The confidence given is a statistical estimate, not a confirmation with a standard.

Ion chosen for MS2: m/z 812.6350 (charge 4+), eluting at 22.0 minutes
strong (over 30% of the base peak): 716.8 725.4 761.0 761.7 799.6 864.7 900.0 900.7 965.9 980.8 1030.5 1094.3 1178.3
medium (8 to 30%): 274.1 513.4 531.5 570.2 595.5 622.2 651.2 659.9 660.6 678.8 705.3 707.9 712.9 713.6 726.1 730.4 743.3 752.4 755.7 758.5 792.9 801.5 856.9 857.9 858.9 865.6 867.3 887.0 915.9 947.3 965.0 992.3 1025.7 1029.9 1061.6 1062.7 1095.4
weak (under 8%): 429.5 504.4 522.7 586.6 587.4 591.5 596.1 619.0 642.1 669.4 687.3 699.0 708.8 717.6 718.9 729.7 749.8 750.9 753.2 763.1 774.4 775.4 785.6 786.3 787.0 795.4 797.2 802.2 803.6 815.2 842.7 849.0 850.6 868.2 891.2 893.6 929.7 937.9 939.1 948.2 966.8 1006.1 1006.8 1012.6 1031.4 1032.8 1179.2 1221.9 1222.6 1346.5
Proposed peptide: DVM[Oxidation]QNHLLQM[Oxidation]LC[Carbamidomethyl]LVAMEKPASTNSDDVR (very strong)
Monoisotopic mass: 3246.5141 Da | Mass error: -1.0 ppm | Explained intensity: 43% | Bonds covered: 12 of 27 | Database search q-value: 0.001 | Source protein: Glucose-6-phosphate 1-dehydrogenase (G6PD, P11413) | Precursor neutral mass: 3246.511 Da | Residues the ladder does not order: D1-M10, L13-V14, P19-A20, S21-T22, N23-S24, V27-R28
Explained peaks: 274.1 [y2+], 504.4 [y4+], 531.5 [y10++], 595.5 [y11++], 622.2 [b10++], 659.9 [y12++], 678.8 [b11++], 687.3 [y6-H2O+], 705.3 [y6+], 725.4 [y13++], 758.5 [b12++], 761.0 [y14++], 801.5 [y15-H2O++], 864.7 [b14++], 867.3 [y16++], 900.0 [b15++], 947.3 [y17++ or y9-NH3+], 965.9 [b16++], 992.3 [b26+++], 1029.9 [b17++], 1061.6 [y10+], 1062.7 [y10+ isotope], 1094.3 [b18++], 1178.3 [b20++]

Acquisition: The material is from Homo sapiens. Conditions of this sample: strain: HEK293T; material: Flag-immunopurified G6PD from cells; genotype: G6PD site-specific acetyl-lysine K89; extract: in-gel trypsin digest of G6PD band. Digestion: trypsin. Data were collected with CID fragmentation on LTQ Orbitrap. The fragment scans are low resolution (about ±0.5 m/z).